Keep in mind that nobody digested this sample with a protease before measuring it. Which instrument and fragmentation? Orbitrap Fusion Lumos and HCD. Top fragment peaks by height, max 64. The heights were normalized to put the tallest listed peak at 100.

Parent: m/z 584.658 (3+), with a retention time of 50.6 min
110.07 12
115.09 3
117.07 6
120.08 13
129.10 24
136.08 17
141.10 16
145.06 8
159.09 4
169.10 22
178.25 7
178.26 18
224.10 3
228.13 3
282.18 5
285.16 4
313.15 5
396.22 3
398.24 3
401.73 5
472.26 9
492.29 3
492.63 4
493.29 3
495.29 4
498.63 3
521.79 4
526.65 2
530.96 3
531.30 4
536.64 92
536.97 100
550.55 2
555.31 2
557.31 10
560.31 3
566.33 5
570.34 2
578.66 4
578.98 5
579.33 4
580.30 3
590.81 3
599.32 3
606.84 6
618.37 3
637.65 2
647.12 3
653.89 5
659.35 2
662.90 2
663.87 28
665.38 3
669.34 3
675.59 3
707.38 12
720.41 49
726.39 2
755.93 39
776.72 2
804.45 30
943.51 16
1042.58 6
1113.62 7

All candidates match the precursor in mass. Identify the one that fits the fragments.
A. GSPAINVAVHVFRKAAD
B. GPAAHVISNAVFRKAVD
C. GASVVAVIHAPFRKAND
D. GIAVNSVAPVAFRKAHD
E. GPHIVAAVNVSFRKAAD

GSPAINVAVHVFRKAAD, listed as A. Looking at matched b and y ions, we get 15 for A, 0 for B, 0 for C, 2 for D and 2 for E.

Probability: 99%
Assignments:
| m/z | ion |
|---|---|
| 560.31 | y5 |
| 707.38 | y6 +F |
| 943.51 | y8 +HV |
| 472.26 | y8++ |
| 1042.58 | y9 +V |
| 521.79 | y9++ |
| 1113.62 | y10 +A |
| 557.31 | y10++ |
| 606.84 | y11++ +V |
| 663.87 | y12++ +N |
| 720.41 | y13++ +I |
| 755.93 | y14++ +A |
| 804.45 | y15++ +P |
| 536.64 | y15+++ |
| 145.06 | b2 +GS |
| 313.15 | b4 +PA |
| 224.10 | b3-H2O |
| 117.07 | a2 |
| 285.16 | a4 |
| 578.66 | prec-H2O+++ |
| 578.98 | prec-NH3+++ |
| 141.10 | internal PA-CO |
| 169.10 | internal PA |
| 228.13 | internal IN |
| 282.18 | internal PAI |
| 396.22 | internal PAIN |
| 398.24 | internal AINV |
| 495.29 | internal PAINV |
| 566.33 | internal PAINVA |
| 110.07 | imm H |
| 120.08 | imm F |
| 536.97 | y15+++ 13C |